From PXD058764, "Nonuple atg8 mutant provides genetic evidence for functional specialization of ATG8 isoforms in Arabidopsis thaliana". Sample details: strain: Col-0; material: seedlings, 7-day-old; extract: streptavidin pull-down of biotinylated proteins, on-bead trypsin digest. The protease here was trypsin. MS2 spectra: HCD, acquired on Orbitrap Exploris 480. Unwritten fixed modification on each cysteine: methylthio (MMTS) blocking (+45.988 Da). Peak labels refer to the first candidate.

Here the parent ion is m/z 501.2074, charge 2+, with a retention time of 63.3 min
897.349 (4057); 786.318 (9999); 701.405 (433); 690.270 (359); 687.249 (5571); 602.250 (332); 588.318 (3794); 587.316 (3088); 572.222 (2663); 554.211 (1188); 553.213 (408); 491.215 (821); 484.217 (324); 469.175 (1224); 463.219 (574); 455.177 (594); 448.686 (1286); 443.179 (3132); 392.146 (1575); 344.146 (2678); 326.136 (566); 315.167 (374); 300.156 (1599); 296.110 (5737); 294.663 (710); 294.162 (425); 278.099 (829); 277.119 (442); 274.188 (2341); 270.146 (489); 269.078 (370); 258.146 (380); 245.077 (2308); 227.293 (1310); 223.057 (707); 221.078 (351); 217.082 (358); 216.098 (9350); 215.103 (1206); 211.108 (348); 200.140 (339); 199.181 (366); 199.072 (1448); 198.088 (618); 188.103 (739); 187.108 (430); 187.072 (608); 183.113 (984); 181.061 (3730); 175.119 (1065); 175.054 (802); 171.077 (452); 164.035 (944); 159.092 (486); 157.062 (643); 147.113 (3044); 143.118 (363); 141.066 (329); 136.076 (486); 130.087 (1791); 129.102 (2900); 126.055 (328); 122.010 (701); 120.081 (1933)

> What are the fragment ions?
147.11: y1+ +K, 296.11: y2+ +C, 443.18: y3+ +F, 572.22: y4+ +E, 687.25: y5+ +D, 786.32: y6+ +V, 216.10: b2+ +SQ, 315.17: b3+ +V, 129.10: y1-H2O+, 130.09: y1-NH3+, 554.21: y4-H2O+, 278.10: y4-NH3++, 897.35: y7-NH3+, 448.69: y7-H2O++, 198.09: b2-H2O+, 199.07: b2-NH3+, 188.10: a2+, 187.11: internal VD-CO, 215.10: internal VD, 217.08: internal DE-CO, 245.08: internal DE, 277.12: internal EF, 326.14: internal VDE-H2O, 344.15: internal VDE, 392.15: internal DEF, 491.22: internal VDEF, 120.08: imm. F

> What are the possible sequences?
{"SQVDEFCK": "99%"}

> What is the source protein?
Acetyl-CoA carboxylase 1 (ACC1, Q38970), residues 22 to 29 (other genes whose proteins hold it: 3).